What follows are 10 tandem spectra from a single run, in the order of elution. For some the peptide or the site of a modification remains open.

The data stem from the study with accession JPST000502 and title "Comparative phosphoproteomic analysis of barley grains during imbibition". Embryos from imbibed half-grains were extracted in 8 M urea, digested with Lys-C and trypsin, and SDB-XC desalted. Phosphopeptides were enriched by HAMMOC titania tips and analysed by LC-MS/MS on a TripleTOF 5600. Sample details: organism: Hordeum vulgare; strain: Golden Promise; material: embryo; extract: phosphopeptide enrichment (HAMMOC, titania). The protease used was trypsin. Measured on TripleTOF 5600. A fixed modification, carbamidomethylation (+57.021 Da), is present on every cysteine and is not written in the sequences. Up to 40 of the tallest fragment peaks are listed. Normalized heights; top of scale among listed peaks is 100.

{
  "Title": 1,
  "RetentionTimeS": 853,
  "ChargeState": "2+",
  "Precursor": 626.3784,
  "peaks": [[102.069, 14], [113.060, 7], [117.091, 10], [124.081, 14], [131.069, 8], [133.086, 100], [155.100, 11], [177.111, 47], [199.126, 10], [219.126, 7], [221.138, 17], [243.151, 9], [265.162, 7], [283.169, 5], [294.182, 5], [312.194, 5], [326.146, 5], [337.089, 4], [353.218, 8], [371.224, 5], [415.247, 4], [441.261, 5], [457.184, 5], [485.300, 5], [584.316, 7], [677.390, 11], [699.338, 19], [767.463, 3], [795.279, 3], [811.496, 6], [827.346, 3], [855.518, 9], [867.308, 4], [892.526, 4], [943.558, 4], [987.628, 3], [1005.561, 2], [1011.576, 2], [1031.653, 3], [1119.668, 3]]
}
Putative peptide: unassigned

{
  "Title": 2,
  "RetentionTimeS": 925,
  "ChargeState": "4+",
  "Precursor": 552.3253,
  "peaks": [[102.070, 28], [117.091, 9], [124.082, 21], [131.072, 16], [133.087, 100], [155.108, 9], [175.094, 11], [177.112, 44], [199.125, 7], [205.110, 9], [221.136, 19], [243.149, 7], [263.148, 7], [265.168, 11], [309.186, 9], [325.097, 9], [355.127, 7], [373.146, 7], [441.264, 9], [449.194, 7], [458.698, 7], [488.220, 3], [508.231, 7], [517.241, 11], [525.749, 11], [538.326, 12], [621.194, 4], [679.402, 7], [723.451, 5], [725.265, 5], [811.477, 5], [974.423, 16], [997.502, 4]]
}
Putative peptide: unassigned

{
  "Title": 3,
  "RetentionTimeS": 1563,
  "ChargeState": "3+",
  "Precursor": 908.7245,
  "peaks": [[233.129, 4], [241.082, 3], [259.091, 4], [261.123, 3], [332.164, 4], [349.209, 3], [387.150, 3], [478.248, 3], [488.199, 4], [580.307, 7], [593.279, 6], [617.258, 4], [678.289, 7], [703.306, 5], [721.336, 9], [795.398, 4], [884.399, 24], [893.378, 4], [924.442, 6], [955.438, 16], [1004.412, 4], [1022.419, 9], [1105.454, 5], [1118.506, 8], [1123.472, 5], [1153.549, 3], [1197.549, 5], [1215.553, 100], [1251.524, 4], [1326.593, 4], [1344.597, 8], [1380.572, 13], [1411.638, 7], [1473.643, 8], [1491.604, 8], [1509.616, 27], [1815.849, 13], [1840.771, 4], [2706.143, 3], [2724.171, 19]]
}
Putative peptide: T[Phospho]PASLQSQETQEEPYAYQDETTK
Confidence in the match: uncertain, 60%
Not ruled out: TPAS[Phospho]LQSQETQEEPYAYQDETTK - uncertain, 40%
Same sequence; the site is what is uncertain.
Peak labels (first sequence): y3 = 349.209, y4 = 478.248, y5 = 593.279, y6 = 721.336, y7 = 884.399, y8 = 955.438, y9 = 1118.506, y10 = 1215.553, y11 = 1344.597, y12 = 1473.643, b6 = 678.289, b8 = 893.378, b9 = 1022.419, b10 = 1123.472, b11 = 1251.524, b12 = 1380.572, b13 = 1509.616, b16 = 1840.771, y10-H2O = 1197.549, y11-H2O = 1326.593, b6-H3PO4 = 580.307, b8-H3PO4 = 795.398, b9-H3PO4 = 924.442, b9-H2O = 1004.412, b10-H2O = 1105.454, b11-H3PO4 = 1153.549, b13-H3PO4 = 1411.638, b13-H2O = 1491.604, p = 2724.171, internal PY-CO = 233.129, internal EE-H2O = 241.082, internal EE = 259.091, internal PY = 261.123, internal PYA = 332.164, internal QEE = 387.150, internal ETQE = 488.199

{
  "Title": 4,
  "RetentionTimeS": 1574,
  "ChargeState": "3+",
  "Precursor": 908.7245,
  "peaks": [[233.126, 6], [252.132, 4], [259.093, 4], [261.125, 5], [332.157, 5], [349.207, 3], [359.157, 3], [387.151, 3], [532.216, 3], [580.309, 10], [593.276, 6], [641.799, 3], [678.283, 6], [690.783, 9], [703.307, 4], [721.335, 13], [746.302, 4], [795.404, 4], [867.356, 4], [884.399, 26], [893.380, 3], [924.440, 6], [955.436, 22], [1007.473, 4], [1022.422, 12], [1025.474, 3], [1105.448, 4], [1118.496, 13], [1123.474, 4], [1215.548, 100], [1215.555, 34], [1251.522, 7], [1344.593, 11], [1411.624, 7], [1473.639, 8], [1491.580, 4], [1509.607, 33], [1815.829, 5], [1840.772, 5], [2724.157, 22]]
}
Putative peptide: T[Phospho]PASLQSQETQEEPYAYQDETTK
Confidence in the match: probable, 90%
Not ruled out: TPAS[Phospho]LQSQETQEEPYAYQDETTK - outside chance, 10%
Same sequence; the site is what is uncertain.
PTMs: phosphorylation on T1
Peak labels (first sequence): y3 = 349.207, y5 = 593.276, y6 = 721.335, y7 = 884.399, y8 = 955.436, y9 = 1118.496, y10 = 1215.555, y11 = 1344.593, y12 = 1473.639, b6 = 678.283, b8 = 893.380, b9 = 1022.422, b10 = 1123.474, b11 = 1251.522, b13 = 1509.607, b16 = 1840.772, b3-H3PO4 = 252.132, b5-H2O = 532.216, b6-H3PO4 = 580.309, b8-H3PO4 = 795.404, b9-H3PO4 = 924.440, b10-H2O = 1105.448, b13-H3PO4 = 1411.624, b13-H2O = 1491.580, p = 2724.157, internal PY-CO = 233.126, internal EE = 259.093, internal PY = 261.125, internal QET = 359.157, internal QEE = 387.151

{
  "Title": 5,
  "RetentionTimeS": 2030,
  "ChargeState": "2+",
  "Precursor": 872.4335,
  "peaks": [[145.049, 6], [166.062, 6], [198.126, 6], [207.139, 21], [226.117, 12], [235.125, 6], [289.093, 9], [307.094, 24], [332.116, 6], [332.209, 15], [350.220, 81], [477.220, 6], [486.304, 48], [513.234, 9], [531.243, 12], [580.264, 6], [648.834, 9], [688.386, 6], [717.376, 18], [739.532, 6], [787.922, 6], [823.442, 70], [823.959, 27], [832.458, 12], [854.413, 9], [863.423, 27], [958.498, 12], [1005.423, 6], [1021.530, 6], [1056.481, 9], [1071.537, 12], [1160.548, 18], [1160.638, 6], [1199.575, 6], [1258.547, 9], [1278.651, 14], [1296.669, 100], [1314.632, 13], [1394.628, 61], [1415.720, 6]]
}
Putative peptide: VLHPQLSGQMS[Phospho]PLTR
Confidence in the match: favoured, 80%
Not ruled out: VLHPQLS[Phospho]GQMSPLTR - outside chance, 5%
Same sequence; the site is what is uncertain.
Peak labels (first sequence): y4 = 486.304, y12 = 1394.628, b3 = 350.220, b8 = 832.458, b11 = 1258.547, y10-H3PO4 = 1071.537, y12-H3PO4 = 1296.669, y12-H3PO4^2 = 648.834, y13-H3PO4^2 = 717.376, b3-H2O = 332.209, p-H3PO4^2 = 823.442, p-H2O^2 = 863.423, internal PQ = 226.117

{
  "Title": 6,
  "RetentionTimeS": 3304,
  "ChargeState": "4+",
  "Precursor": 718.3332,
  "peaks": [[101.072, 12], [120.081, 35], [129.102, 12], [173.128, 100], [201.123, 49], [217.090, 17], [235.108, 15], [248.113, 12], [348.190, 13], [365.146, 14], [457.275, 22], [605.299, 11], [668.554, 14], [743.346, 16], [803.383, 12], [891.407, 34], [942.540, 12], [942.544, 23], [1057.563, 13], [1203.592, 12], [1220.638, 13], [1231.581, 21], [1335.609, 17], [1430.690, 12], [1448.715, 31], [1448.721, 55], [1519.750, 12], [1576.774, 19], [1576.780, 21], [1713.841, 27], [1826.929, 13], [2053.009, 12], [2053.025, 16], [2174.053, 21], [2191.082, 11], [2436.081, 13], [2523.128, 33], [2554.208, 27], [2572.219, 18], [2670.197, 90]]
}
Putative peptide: TVFSESS[Phospho]PELHGAPMYDSERIPAAAK
Confidence in the match: favoured, 65%
Not ruled out: TVFSES[Phospho]SPELHGAPMYDSERIPAAAK - outside chance, 20%; TVFS[Phospho]ESSPELHGAPMYDSERIPAAAK - outside chance, 10%
Same sequence; the site is what is uncertain.
Peak labels (first sequence): y5 = 457.275, y9 = 942.540, y10 = 1057.563, y11 = 1220.638, y13 = 1448.721, y14 = 1519.750, y15 = 1576.780, y16 = 1713.841, y17 = 1826.929, y19 = 2053.025, y22 = 2436.081, y23 = 2523.128, y24 = 2670.197, y24^2 = 1335.609, b2 = 201.123, b3 = 348.190, y1-H2O = 129.102, y11-NH3 = 1203.592, y13-H2O = 1430.690, y24-H3PO4 = 2572.219, a2 = 173.128, internal FS = 235.108, Imm-F = 120.081

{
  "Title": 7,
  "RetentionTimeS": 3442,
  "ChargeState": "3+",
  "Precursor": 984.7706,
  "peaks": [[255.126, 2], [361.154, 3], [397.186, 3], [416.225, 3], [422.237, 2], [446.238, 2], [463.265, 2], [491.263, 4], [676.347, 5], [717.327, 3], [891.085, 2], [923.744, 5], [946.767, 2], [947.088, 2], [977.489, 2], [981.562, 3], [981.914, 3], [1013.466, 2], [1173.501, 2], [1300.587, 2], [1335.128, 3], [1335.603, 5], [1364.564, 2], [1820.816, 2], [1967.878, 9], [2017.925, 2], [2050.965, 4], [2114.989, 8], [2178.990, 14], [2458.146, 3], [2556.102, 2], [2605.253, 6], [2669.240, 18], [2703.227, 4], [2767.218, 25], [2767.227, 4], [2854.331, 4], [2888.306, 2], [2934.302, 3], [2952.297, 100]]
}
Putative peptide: NAPGGPLS[Phospho]PGGFSVNRPGTGGMM[Oxidation]PGM[Oxidation]PGSR
Confidence in the match: uncertain, 45%
Not ruled out: NAPGGPLS[Phospho]PGGFSVNRPGTGGM[Oxidation]MPGM[Oxidation]PGSR - uncertain, 40%
Same sequence; the site is what is uncertain.
Peak labels (first sequence): y4 = 416.225, y7 = 717.327, y14 = 1364.564, y18 = 1820.816, y19 = 1967.878, y22 = 2178.990, y23^2 = 1173.501, y25 = 2556.102, y27^2 = 1335.603, y28 = 2767.218, b5 = 397.186, y21-CH4SO = 2017.925, y22-CH4SO = 2114.989, y25-H3PO4 = 2458.146, y28-H3PO4 = 2669.240, y28-CH4SO = 2703.227, y28-H3PO4^2 = 1335.128, b8-H3PO4 = 676.347, b14-H2O = 1300.587, p = 2952.297, internal PGGPL = 422.237

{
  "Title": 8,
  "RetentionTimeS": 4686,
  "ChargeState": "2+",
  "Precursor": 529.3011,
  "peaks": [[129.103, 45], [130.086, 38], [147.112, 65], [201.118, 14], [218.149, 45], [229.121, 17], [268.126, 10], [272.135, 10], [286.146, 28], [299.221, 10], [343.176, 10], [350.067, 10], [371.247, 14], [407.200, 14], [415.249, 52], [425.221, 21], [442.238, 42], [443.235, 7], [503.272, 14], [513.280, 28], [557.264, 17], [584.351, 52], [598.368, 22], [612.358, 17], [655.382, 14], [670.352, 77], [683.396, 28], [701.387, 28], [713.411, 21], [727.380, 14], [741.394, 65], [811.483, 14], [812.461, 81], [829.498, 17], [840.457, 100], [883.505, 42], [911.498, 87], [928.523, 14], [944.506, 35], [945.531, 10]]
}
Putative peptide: IDGLRDAVAK
Confidence in the match: probable, 85%
PTMs: none
Peak labels: y1 = 147.112, y2 = 218.149, y8 = 829.498, y8^2 = 415.249, y9 = 944.506, b2 = 229.121, b6 = 670.352, b7 = 741.394, b8 = 840.457, b9 = 911.498, y1-H2O = 129.103, y1-NH3 = 130.086, y8-H2O = 811.483, y8-NH3 = 812.461, b3-H2O = 268.126, a9 = 883.505, internal RD = 272.135, internal RDA = 343.176

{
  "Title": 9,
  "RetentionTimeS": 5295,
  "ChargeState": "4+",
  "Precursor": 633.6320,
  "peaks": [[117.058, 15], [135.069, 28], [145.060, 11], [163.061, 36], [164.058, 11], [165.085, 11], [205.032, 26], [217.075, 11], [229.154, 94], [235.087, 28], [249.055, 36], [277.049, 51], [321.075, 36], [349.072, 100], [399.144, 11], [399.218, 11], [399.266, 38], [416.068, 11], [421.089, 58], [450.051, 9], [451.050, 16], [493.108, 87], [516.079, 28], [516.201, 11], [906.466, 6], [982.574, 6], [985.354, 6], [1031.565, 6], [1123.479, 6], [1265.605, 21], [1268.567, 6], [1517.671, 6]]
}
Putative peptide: unidentified

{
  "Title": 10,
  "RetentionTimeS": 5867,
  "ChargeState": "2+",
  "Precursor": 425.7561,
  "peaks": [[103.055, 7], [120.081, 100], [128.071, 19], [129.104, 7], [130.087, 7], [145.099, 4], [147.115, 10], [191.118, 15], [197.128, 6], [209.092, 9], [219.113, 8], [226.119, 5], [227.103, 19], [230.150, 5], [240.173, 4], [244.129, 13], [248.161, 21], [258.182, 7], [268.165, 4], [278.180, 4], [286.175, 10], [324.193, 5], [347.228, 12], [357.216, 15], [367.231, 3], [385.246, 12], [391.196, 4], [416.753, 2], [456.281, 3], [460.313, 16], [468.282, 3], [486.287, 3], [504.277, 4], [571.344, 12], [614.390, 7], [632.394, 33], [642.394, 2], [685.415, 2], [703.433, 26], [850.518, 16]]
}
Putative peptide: KDFISLK
Confidence in the match: uncertain, 40%
Peak labels: y1 = 147.115, y3 = 347.228, y4 = 460.313, b2 = 244.129, b3 = 391.196, b4 = 504.277, y1-H2O = 129.104, y1-NH3 = 130.087, b2-H2O = 226.119, b2-NH3 = 227.103, p-H2O^2 = 416.753, Imm-F = 120.081